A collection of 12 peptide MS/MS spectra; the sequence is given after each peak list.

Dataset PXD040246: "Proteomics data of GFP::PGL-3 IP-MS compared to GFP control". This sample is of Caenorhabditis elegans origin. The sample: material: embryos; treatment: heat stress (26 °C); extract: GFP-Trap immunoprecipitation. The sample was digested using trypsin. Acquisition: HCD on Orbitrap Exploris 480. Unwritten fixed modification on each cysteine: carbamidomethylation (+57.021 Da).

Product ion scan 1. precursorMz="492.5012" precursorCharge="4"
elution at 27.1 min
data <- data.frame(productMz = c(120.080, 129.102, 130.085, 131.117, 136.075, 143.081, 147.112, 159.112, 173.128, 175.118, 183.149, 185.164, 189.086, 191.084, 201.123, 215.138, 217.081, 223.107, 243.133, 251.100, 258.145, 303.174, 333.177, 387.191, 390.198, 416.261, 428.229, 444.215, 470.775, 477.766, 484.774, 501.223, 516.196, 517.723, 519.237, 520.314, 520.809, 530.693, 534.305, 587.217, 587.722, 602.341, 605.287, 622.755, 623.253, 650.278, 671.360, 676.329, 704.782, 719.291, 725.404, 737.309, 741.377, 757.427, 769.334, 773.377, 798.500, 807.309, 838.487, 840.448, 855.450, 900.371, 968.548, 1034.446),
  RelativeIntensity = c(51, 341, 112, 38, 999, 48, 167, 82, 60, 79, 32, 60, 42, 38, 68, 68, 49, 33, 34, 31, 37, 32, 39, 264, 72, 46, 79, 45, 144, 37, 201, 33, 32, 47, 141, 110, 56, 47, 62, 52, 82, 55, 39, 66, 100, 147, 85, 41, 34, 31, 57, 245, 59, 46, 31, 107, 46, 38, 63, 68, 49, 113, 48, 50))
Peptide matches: {"KVSGPKEEIVYSMENEK": "firm, 99%"}
Modified residues: none
Chemical formula: C85H139N21O30S
Mass error: +2.0 ppm
Intensity explained: 52%
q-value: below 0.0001
Fragment assignments: y(1)-H2O = 129.102, y(1)-NH3 = 130.085, immonium Y = 136.075, y(1) = 147.112, int(EI-CO) = 215.138, int(YS-CO) = 223.107, int(EI) = 243.133, int(YS) = 251.100, y(2)-H2O = 258.145, y(3) = 390.198, b(8)^2 = 428.229, b(9)^2 = 484.774, y(4)-H2O = 501.223, y(4) = 519.237, b(10)^2 = 534.305, y(5) = 650.278, y(6) = 737.309, b(8) = 855.450, y(7) = 900.371

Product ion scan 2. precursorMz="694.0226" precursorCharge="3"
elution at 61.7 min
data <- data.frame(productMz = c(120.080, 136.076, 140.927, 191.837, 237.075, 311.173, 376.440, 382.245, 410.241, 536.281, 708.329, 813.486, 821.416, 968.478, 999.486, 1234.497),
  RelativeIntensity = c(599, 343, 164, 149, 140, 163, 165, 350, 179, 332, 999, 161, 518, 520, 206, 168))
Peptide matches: {"VGGPVPNTNYLFLGDFVDR": "good, 90%"}
Modified residues: none
Chemical formula: C96H142N24O28
Mass error: +1.6 ppm
Intensity explained: 82%
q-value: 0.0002
Fragment assignments: immonium F = 120.080, immonium Y = 136.076, b(4) = 311.173, a(5) = 382.245, b(5) = 410.241, y(4) = 536.281, y(6) = 708.329, y(7) = 821.416, y(8) = 968.478, b(10) = 999.486

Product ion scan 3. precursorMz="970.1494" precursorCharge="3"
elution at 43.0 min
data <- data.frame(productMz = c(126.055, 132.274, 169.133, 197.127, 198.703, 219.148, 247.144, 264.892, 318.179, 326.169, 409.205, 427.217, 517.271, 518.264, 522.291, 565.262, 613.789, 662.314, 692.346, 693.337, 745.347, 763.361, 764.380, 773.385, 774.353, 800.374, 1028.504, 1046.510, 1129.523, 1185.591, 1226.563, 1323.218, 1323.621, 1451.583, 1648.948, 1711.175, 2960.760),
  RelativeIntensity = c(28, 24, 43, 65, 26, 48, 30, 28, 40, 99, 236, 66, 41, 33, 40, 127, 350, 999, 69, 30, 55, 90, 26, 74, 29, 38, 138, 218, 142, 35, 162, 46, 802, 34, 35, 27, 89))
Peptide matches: {"FVATTGDAPSVPVETLPPPGSDQQPGTSR": "good, 90%"}
Modified residues: none
Chemical formula: C126H198N34O45
Mass error: +0.5 ppm
Intensity explained: 80%
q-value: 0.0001
Fragment assignments: int(VP-CO) = 169.133, int(VP) = 197.127, a(2) = 219.148, b(2) = 247.144, b(3) = 318.179, int(PVE) = 326.169, int(PVET) = 427.217, y(5) = 517.271, y(11)^2 = 565.262, y(12)^2 = 613.789, y(13)^2 = 662.314, b(8)-H2O = 745.347, b(8) = 763.361, y(7) = 773.385, b(11)-H2O = 1028.504, b(11) = 1046.510, y(11) = 1129.523, y(12) = 1226.563, y(13) = 1323.621

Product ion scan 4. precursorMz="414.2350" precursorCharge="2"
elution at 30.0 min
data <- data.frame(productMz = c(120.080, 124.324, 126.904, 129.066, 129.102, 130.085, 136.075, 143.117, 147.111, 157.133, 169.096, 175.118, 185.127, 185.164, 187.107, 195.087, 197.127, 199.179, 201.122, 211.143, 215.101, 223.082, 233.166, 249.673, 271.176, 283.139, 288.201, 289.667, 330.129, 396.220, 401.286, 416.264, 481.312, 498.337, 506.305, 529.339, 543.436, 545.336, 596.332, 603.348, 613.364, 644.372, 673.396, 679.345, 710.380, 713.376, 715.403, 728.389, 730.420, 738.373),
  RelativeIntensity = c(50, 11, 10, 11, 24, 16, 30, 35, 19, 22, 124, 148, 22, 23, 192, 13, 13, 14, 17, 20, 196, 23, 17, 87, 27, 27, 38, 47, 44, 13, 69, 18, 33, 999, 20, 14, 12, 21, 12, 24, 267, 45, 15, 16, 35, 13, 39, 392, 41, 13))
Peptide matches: {"VDDPLLR": "firm, 99%"}
Modified residues: none
Chemical formula: C36H62N10O12
Mass error: +0.7 ppm
Intensity explained: 75%
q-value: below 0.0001
Fragment assignments: y(1) = 175.118, a(2) = 187.107, int(PL) = 211.143, b(2) = 215.101, y(4)^2 = 249.673, y(2)-NH3 = 271.176, y(2) = 288.201, b(3) = 330.129, y(3) = 401.286, y(4)-NH3 = 481.312, y(4) = 498.337, y(5)-NH3 = 596.332, y(5) = 613.364, y(6)-H2O = 710.380, y(6) = 728.389

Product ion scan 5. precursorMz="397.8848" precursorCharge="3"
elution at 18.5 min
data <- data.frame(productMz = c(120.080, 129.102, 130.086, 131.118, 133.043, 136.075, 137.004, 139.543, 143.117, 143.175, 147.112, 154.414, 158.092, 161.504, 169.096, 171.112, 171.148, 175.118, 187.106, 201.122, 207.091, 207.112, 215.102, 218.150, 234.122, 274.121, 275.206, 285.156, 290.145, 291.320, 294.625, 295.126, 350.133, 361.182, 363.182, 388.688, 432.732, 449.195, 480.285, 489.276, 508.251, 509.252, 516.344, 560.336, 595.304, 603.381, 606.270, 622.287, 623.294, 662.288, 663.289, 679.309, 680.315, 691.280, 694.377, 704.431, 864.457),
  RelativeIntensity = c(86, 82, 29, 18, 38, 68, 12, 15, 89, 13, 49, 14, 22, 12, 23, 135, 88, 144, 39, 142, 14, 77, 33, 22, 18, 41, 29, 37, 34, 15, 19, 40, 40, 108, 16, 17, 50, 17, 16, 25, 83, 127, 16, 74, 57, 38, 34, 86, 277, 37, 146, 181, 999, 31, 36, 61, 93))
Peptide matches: {"VDICTSQIKK": "good, 90%"}
Modified residues: only the fixed ones
Chemical formula: C50H90N14O17S
Mass error: -0.3 ppm
Intensity explained: 14%
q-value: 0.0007
Fragment assignments: y(1)-H2O = 129.102, y(1)-NH3 = 130.086, immonium C(cam) = 133.043, y(1) = 147.112, a(2) = 187.106, b(2) = 215.102, y(2) = 275.206, y(7)^2 = 432.732, y(8)^2 = 489.276, y(4) = 516.344, y(5) = 603.381, y(6) = 704.431, y(7) = 864.457

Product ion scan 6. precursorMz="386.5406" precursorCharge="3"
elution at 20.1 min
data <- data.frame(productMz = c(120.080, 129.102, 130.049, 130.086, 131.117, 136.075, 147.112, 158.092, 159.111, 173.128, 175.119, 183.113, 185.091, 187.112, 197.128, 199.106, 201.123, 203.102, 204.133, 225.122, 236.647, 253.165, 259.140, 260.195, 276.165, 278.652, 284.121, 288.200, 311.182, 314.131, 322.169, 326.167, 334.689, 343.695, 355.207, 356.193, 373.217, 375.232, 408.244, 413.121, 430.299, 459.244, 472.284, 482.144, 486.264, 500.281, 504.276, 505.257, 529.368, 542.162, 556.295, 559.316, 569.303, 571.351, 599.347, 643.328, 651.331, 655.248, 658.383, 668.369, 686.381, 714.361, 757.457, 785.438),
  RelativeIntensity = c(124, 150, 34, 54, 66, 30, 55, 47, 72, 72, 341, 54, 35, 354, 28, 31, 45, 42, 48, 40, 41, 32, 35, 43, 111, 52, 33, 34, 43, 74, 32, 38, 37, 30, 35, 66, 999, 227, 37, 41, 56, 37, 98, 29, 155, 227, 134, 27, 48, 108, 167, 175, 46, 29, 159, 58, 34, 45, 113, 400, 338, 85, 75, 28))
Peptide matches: {"LQTTASPFHR": "firm, 98%"}
Modified residues: none
Chemical formula: C51H80N16O15
Mass error: +0.9 ppm
Intensity explained: 16%
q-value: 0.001
Fragment assignments: immonium F = 120.080, y(1)-NH3 = 158.092, y(1) = 175.119, b(2)-NH3 = 225.122, y(4)^2 = 278.652, y(5)^2 = 322.169, b(3)-NH3 = 326.167, y(3) = 459.244, y(4) = 556.295, y(5) = 643.328, y(6) = 714.361

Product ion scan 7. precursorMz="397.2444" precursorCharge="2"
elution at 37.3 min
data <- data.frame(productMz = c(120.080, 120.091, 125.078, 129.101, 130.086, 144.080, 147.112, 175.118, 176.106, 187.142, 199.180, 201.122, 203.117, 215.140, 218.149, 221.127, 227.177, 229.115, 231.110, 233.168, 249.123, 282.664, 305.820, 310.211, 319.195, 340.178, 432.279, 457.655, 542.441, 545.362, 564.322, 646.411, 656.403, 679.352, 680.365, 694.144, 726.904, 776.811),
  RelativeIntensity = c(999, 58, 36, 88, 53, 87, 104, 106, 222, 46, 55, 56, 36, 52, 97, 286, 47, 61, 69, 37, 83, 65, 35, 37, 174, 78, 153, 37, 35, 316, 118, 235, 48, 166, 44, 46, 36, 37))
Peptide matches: {"FTLLTAK": "firm, 99%"}
Modified residues: none
Chemical formula: C38H64N8O10
Mass error: -0.4 ppm
Intensity explained: 65%
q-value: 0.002
Fragment assignments: immonium F = 120.080, y(1)-H2O = 129.101, y(1)-NH3 = 130.086, y(1) = 147.112, int(TL-CO) = 187.142, y(2)-NH3 = 201.122, int(TL) = 215.140, y(2) = 218.149, a(2) = 221.127, b(2)-H2O = 231.110, b(2) = 249.123, y(3) = 319.195, y(4) = 432.279, y(5) = 545.362, y(6) = 646.411

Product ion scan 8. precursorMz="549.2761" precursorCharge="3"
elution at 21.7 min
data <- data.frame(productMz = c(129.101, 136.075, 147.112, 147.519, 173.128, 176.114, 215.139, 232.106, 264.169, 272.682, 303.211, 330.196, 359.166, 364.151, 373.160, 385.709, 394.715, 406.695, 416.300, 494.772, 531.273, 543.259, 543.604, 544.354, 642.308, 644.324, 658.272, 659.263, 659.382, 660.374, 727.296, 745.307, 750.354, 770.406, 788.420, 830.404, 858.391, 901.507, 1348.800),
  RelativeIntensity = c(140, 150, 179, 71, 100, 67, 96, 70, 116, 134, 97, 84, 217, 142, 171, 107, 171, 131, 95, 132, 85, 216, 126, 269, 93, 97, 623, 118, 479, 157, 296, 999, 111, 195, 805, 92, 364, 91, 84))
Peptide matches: {"SRDPSDSLEDQLRK": "firm, 99%"}
Modified residues: none
Chemical formula: C66H112N22O27
Mass error: -0.2 ppm
Intensity explained: 80%
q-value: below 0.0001
Fragment assignments: y(1)-H2O = 129.101, y(1) = 147.112, y(4)-NH3^2 = 264.169, y(4)^2 = 272.682, y(2) = 303.211, y(5)^2 = 330.196, b(3) = 359.166, b(7)-H2O^2 = 364.151, b(7)^2 = 373.160, y(6)-H2O^2 = 385.709, y(6)^2 = 394.715, y(3) = 416.300, y(8)^2 = 494.772, precursor-NH3^3 = 543.604, y(4) = 544.354, y(11)^2 = 644.324, b(6) = 658.272, y(5) = 659.382, b(7)-H2O = 727.296, b(7) = 745.307, b(13)^2 = 750.354, y(6)-H2O = 770.406, y(6) = 788.420, b(8) = 858.391, y(7) = 901.507

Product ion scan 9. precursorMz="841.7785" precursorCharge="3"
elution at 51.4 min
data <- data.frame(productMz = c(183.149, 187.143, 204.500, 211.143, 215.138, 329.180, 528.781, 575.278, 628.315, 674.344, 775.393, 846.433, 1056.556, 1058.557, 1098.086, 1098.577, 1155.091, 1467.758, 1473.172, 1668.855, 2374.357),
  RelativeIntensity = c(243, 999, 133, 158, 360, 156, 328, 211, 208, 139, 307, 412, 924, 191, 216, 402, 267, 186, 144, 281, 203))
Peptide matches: {"TINPATEKPICELPLATVADVDR": "good, 90%"}
Modified residues: only the fixed ones
Chemical formula: C109H183N29O37S
Mass error: +3.4 ppm
Intensity explained: 80%
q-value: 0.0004
Fragment assignments: int(PI-CO) = 183.149, a(2) = 187.143, int(PI) = 211.143, b(2) = 215.138, b(3) = 329.180, y(10)^2 = 528.781, y(5) = 575.278, y(6) = 674.344, y(7) = 775.393, y(8) = 846.433, y(10) = 1056.556, y(20)^2 = 1098.086, y(21)^2 = 1155.091, b(13) = 1467.758, y(15) = 1668.855

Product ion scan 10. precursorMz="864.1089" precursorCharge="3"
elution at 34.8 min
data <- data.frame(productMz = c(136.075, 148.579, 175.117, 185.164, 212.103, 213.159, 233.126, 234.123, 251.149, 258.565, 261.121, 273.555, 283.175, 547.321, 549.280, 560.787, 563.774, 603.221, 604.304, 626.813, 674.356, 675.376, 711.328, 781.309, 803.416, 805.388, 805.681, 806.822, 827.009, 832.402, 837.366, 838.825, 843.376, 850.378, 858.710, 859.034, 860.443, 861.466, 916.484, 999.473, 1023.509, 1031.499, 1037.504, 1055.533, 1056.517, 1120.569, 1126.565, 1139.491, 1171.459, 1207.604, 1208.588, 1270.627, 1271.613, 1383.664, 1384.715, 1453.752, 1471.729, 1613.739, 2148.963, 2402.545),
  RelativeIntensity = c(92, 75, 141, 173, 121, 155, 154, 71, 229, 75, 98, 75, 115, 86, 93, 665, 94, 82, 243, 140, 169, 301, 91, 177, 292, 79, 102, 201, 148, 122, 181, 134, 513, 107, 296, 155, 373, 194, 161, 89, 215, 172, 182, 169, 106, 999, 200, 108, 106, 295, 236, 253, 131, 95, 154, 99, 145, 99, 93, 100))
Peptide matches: {"IVTETHTSSVASGLSPYGQGAASTIR": "good, 90%"}
Modified residues: none
Chemical formula: C110H180N32O40
Mass error: +0.5 ppm
Intensity explained: 48%
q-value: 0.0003
Fragment assignments: immonium Y = 136.075, y(1) = 175.117, a(2) = 185.164, b(2) = 213.159, int(PY-CO) = 233.126, int(PY) = 261.121, y(5) = 547.321, y(11)^2 = 560.787, y(12)^2 = 604.304, b(13)-H2O^2 = 626.813, y(7) = 675.376, y(9) = 860.443, y(10) = 1023.509, b(10)-H2O = 1037.504, b(10) = 1055.533, y(11) = 1120.569, b(11) = 1126.565, y(12) = 1207.604, b(25)^2 = 1208.588, b(13) = 1270.627

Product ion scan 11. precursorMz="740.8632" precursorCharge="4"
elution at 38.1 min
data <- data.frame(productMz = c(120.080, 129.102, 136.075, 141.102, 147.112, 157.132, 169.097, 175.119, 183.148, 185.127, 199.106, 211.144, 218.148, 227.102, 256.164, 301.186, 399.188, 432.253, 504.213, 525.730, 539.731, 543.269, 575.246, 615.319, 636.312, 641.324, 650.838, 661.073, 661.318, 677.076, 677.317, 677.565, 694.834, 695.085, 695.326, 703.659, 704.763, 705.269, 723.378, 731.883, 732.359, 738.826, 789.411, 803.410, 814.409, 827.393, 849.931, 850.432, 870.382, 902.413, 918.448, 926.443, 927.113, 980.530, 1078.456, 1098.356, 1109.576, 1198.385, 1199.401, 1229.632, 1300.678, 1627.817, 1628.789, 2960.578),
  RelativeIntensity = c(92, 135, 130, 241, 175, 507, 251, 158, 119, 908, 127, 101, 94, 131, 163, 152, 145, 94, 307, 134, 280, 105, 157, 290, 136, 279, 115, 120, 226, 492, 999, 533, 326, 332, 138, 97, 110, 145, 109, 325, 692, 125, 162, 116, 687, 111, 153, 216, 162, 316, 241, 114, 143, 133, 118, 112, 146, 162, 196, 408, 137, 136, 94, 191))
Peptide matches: {"ALAPEM[Oxidation]NPVDAHAPTEAPTLEDEIKER": "good, 90%"}
Modified residues: oxidation on M6
Chemical formula: C126H202N34O46S
Mass error: +0.1 ppm
Intensity explained: 39%
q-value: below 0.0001
Fragment assignments: a(2) = 157.132, y(1) = 175.119, b(2) = 185.127, b(3) = 256.164, int(APTE) = 399.188, y(3) = 432.253, y(14)^3 = 543.269, y(10)^2 = 615.319, y(17)^3 = 636.312, y(11)^2 = 650.838, y(25)^4 = 694.834, y(25)^4 isotope = 695.085, y(6) = 789.411, y(14)^2 = 814.409, y(15)^2 = 849.931, y(15)^2 isotope = 850.432, y(24)^3 = 902.413, y(7) = 918.448, y(10) = 1229.632, y(11) = 1300.678, y(14) = 1627.817

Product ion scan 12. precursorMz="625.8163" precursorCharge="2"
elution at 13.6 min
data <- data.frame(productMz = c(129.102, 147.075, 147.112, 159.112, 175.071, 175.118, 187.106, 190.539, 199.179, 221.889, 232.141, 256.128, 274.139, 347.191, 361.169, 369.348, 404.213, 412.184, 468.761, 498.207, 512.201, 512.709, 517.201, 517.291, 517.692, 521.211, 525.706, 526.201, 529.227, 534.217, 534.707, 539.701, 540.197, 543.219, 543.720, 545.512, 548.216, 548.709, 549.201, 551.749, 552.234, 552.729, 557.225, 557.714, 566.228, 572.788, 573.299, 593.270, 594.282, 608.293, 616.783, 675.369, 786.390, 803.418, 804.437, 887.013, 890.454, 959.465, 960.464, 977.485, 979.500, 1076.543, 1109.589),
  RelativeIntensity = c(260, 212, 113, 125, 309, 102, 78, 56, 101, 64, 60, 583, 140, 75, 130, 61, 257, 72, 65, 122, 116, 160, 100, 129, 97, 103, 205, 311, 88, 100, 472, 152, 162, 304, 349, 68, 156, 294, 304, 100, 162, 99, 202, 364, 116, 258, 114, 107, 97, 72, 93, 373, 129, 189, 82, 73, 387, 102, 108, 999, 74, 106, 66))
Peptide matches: {"SSVSSQGTIGAEK": "firm, 99%"}
Modified residues: none
Chemical formula: C50H87N15O22
Mass error: +2.4 ppm
Intensity explained: 44%
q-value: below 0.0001
Fragment assignments: y(1)-H2O = 129.102, a(2) = 147.075, y(1) = 147.112, int(SV-CO) = 159.112, b(2) = 175.071, int(SV) = 187.106, b(3)-H2O = 256.128, b(3) = 274.139, y(3) = 347.191, b(4) = 361.169, y(4) = 404.213, y(5) = 517.291, y(12)-H2O^2 = 573.299, y(7) = 675.369, y(8)-NH3 = 786.390, y(8) = 803.418, y(9) = 890.454, y(10)-H2O = 959.465, y(10)-NH3 = 960.464, y(10) = 977.485, y(11) = 1076.543